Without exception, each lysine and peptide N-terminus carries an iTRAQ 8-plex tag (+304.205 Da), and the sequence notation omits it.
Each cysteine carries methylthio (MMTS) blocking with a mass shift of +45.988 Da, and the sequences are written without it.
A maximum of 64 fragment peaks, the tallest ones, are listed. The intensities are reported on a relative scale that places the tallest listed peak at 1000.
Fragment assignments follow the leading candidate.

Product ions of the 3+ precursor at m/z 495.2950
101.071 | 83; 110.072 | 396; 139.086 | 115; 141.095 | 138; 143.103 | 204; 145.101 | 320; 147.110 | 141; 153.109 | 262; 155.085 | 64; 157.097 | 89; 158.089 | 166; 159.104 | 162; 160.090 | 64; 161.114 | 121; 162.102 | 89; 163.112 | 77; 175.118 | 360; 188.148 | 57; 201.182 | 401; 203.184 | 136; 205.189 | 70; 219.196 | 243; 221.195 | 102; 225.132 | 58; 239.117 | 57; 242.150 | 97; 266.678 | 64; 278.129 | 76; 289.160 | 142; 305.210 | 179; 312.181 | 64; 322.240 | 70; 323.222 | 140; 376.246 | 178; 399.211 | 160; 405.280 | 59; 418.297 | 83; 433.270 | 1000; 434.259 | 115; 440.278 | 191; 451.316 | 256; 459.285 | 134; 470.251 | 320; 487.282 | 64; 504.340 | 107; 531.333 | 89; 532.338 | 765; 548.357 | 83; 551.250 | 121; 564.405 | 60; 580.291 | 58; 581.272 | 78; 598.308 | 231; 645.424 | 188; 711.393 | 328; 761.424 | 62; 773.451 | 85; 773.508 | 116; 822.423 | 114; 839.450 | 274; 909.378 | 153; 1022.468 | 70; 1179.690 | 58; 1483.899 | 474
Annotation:
175.118 y_1
312.181 y_2
399.211 y_3
470.251 y_4
598.308 y_5
711.393 y_6
839.450 y_7
433.270 b_1
532.338 b_2
645.424 b_3
580.291 y_5-H2O
581.272 y_5-NH3
822.423 y_7-NH3
405.280 a_1
504.340 a_2
242.150 internal LQ
101.071 immonium Q
110.072 immonium H
First choice: QVLQLQASHR, 99%
Mods: only the fixed ones; Mass error: +3.9 ppm; Intensity explained: 43%; Backbone bonds with an ion: 9 of 9; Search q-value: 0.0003; From protein: Ribosome-binding protein 1 (RRBP1, Q9P2E9); Residues: 865-874; Protein's organism: Homo sapiens; Measured neutral mass: 1482.863 Da

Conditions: Species sampled: Homo sapiens. Sample details: strain: Calu-3; material: cells. Proteolytic enzyme: trypsin. Note that the instrument was TripleTOF 5600.